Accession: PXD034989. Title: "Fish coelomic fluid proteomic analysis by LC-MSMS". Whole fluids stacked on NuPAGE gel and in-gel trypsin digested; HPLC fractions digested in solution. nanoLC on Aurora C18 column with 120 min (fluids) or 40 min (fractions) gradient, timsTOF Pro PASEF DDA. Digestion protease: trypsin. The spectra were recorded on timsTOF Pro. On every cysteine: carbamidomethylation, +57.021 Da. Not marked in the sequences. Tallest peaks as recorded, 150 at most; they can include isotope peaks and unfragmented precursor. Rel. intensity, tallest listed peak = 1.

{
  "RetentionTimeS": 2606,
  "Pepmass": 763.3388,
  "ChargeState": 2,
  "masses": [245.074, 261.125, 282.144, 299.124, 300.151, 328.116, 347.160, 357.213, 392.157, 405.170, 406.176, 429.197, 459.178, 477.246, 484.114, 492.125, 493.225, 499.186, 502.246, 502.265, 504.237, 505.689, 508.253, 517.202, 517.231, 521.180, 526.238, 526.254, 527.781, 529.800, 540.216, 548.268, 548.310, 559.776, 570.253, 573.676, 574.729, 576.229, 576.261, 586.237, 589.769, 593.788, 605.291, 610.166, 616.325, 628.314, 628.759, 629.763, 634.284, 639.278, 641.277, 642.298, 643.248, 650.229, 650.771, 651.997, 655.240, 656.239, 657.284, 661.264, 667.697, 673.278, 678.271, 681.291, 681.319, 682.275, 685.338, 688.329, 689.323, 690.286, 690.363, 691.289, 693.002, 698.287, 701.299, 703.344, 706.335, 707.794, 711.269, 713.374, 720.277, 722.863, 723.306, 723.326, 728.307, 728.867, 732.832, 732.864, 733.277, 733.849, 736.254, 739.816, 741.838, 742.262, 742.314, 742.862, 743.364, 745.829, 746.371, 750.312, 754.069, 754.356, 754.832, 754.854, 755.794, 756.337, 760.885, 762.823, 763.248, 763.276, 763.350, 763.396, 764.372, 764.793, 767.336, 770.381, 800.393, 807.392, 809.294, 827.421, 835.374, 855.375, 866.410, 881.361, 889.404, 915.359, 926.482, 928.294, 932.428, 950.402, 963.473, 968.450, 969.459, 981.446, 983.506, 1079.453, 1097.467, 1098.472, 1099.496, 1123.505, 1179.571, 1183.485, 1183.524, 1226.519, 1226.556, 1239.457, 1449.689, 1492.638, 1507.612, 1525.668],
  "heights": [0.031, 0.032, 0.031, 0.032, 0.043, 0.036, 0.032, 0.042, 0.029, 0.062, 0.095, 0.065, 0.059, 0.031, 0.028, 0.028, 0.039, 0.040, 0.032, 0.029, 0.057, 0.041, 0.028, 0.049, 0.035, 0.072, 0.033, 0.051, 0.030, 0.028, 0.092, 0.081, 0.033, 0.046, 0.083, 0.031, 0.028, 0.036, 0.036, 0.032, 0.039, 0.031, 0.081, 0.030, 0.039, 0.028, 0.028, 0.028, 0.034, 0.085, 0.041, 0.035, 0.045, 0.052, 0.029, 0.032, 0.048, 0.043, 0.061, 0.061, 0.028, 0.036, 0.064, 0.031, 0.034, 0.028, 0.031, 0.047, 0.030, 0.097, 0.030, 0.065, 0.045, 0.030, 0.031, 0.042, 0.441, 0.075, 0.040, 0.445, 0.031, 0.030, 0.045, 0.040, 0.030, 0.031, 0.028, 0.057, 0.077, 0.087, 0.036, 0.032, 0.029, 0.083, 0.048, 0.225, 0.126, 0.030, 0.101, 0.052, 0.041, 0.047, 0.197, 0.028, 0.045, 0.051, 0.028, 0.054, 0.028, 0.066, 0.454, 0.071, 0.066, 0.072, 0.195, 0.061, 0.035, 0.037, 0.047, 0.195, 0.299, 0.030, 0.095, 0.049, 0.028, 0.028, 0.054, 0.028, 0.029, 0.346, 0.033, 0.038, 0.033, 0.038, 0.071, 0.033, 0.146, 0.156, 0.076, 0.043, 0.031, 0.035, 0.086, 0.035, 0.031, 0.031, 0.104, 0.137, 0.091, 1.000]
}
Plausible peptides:
1. LGEEFDETTVDDR [0.99]
Elemental formula: C63H96N16O28
Monoisotopic mass: 1524.6580 Da
Mass error: +3.3 ppm
Matched intensity: 22%
Backbone bonds with an ion: 9 of 12
Identified fragments: 405.170 is y3 | 504.237 is y4 | 605.291 is y5 | 706.335 is y6 | 835.374 is y7 | 950.402 is y8 | 1097.467 is y9 | 1226.519 is y10 | 678.271 is y11++ | 300.151 is b3 | 429.197 is b4 | 576.261 is b5 | 688.329 is y6-H2O | 1079.453 is y9-H2O | 698.287 is y12-NH3++ | 282.144 is b3-H2O | 673.278 is b6-H2O | 548.268 is a5 | 754.832 is precursor-NH3++ | 1098.472 is y9 M+1